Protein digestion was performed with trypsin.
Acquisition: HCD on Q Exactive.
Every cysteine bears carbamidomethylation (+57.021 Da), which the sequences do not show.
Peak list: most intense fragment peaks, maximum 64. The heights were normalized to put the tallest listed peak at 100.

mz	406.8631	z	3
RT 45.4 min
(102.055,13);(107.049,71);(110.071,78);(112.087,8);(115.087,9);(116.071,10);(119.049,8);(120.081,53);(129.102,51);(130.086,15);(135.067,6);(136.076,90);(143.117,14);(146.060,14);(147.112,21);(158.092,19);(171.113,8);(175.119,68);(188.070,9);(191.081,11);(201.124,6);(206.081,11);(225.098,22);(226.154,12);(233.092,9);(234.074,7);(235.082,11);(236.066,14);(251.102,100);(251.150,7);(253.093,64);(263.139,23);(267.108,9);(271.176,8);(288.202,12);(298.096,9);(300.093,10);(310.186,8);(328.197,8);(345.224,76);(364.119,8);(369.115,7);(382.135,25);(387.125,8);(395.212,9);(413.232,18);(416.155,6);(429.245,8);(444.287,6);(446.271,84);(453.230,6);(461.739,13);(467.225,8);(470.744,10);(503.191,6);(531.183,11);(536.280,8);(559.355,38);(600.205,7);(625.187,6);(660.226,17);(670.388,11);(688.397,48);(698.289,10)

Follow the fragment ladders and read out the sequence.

The precursor appears at m/z 406.8631 with charge 3+; its neutral mass is 1217.567 Da.

y ladder, read from the C-terminal end, beginning with water plus a proton (19.018):
y1 175.119: +156.101 = R
y2 288.202: +113.083 = L/I
y3 345.224: +57.022 = G
y4 446.271: +101.047 = T
y5 559.355: +113.084 = L/I
y6 688.397: +129.042 = E
How far from the last y ion to MH+? 530.18 = residues left unassigned

Beginning at a proton (1.007), read the b ions from the N-terminus:
b? 531.183: +530.176 = residues left unassigned
b? 660.226: +129.043 = E

These singly charged ions give only part of the sequence: <530.176>ELTGLR. L is written for L/I.

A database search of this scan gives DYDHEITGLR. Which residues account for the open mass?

The gap of 530.176 is DYDH, calculated 530.176.
The peptide's calculated mass is 1217.568 Da.

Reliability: almost certain, 99%
Marked peaks: a2 = 251.102; imm. Y = 136.076; y4 = 446.271; imm. H = 110.071; y3 = 345.224; y1 = 175.119; internal DH = 253.093; y6 = 688.397; y5 = 559.355; internal DHE = 382.135; internal DH-CO = 225.098; y1-NH3 = 158.092; y7^2 = 413.232; b5 = 660.226; internal GL-CO = 143.117; imm. E = 102.055; y8-H2O^2 = 461.739; y2 = 288.202; b4 = 531.183; y6-H2O = 670.388; y8^2 = 470.744; internal HE = 267.108; internal GL = 171.113; imm. R-NH3 = 112.087; y4-NH3 = 429.245; y3-NH3 = 328.197; y2-NH3 = 271.176; a4 = 503.191; internal YDH = 416.155